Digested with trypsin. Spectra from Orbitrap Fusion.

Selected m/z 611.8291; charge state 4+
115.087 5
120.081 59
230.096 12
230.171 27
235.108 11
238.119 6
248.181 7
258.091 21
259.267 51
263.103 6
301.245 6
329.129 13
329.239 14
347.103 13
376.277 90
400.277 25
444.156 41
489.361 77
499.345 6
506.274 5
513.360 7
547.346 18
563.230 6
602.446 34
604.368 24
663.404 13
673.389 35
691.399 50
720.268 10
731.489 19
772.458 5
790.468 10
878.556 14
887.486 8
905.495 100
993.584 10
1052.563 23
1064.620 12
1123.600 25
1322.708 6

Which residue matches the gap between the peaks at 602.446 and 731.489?
It works out to 129.043, which fits glutamate (E) (residue mass 129.043).

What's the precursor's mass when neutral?
From (m/z − 1.00728) × 4 we get 2443.287 Da.

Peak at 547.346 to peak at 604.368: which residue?
The gap amounts to 57.022; the matching residue is glycine (G) at residue mass 57.021.

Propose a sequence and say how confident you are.
  (+229.16)-VAFGSVDFAPC(+57.02)ADFELLK(+229.16) [high, 99%]

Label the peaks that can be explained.
immonium F = 120.081; int(PC(+57.02)-CO) = 230.096; whole tag = 230.171; int(DF-CO) = 235.108; int(PC(+57.02)) = 258.091; int(DF) = 263.103; a1 = 301.245; int(APC(+57.02)) = 329.129; b1 = 329.239; int(C(+57.02)AD) = 347.103; y1 = 376.277; b2 = 400.277; int(PC(+57.02)AD) = 444.156; y2 = 489.361; b3 = 547.346; y3 = 602.446; b4 = 604.368; a5 = 663.404; b5-H2O = 673.389; b5 = 691.399; int(PC(+57.02)ADFE) = 720.268; y4 = 731.489; b6-H2O = 772.458; b6 = 790.468; y5 = 878.556; b7-H2O = 887.486; b7 = 905.495; y6 = 993.584; b8 = 1052.563; y7 = 1064.620; b9 = 1123.600

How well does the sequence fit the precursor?
The mass error is +0.4 ppm, as the calculated m/z is 611.8289.

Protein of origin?
Purine nucleoside phosphorylase DeoD-type (deoD, O34925), residues 118 to 135.

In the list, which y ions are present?
y1, y2, y3, y4, y5, y6 and y7.